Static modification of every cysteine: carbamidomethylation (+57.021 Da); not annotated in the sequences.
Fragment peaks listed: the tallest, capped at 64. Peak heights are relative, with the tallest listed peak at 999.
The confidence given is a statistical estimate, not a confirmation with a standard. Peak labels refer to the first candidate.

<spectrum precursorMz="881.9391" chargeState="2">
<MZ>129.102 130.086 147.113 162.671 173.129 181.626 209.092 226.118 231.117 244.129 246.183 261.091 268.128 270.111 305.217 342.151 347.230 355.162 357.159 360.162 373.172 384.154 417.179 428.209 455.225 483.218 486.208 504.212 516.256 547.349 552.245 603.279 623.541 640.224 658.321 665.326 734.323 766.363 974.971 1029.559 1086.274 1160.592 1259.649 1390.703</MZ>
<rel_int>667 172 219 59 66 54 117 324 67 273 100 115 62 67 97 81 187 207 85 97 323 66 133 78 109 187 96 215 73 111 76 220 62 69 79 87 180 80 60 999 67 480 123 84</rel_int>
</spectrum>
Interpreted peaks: [(147.113, "y1"), (246.183, "y2"), (347.230, "y3"), (547.349, "y5"), (1029.559, "y10"), (1160.592, "y11"), (1259.649, "y12"), (1390.703, "y13"), (244.129, "b2"), (373.172, "b3"), (504.212, "b4"), (603.279, "b5"), (734.323, "b6"), (129.102, "y1-H2O"), (130.086, "y1-NH3"), (226.118, "b2-H2O"), (355.162, "b3-H2O"), (486.208, "b4-H2O"), (231.117, "internal MV"), (261.091, "internal EM"), (270.111, "internal PGD"), (384.154, "internal PGDN"), (483.218, "internal PGDNV")]
What it could be:
1) DKEMVMPGDNVSITVK 0.99
Molecular formula: C74H127N19O26S2
Calculated mass: 1761.8641 Da
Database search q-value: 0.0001
Species: Cupriavidus necator
Precursor neutral mass: 1761.864 Da

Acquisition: The material is from Cupriavidus necator H16. Sample conditions: strain: Re2058/pCB113 (derived from H16); material: promoter pull-down eluate from crude protein extract; medium: mineral salts medium with canola oil and urea; treatment: promoter DNA pull-down. Protease: trypsin. The instrument was Q Exactive HF. Charge deconvolution was applied to those fragments whose charge was readable.